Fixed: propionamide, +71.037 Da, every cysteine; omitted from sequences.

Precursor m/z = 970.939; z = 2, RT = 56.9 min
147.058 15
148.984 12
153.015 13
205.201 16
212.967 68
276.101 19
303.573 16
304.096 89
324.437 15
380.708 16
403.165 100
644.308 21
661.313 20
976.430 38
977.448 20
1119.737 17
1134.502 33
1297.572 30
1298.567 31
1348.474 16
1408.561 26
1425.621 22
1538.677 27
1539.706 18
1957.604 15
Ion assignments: a1 147.058, a2 276.101, b2 304.096, b3 403.165, b5 644.308, y6 661.313, y8 976.430, y10 1134.502, y11 1297.572, y11 M+1 1298.567, y12 1425.621
Proposed peptide: CEVLQYSAWEAQDAEK, probability 90%
Modifications: only the fixed ones | Backbone bonds with an ion: 7 of 15 | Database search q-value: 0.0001 | Protein match: NADH dehydrogenase [ubiquinone] 1 alpha subcomplex subunit 10, mitochondrial (NDUFA10, P34942) | Residues: 241-256 | Protein's organism: Bos taurus | Measured neutral mass: 1939.863 Da

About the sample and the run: Sampled organism(s): Bos taurus. Conditions of this sample: strain: German Holstein; material: kidney cortex and medulla; medium: total mixed ration, 15% crude protein. The protein sample was treated with trypsin for digestion. Spectra from Q Exactive HF.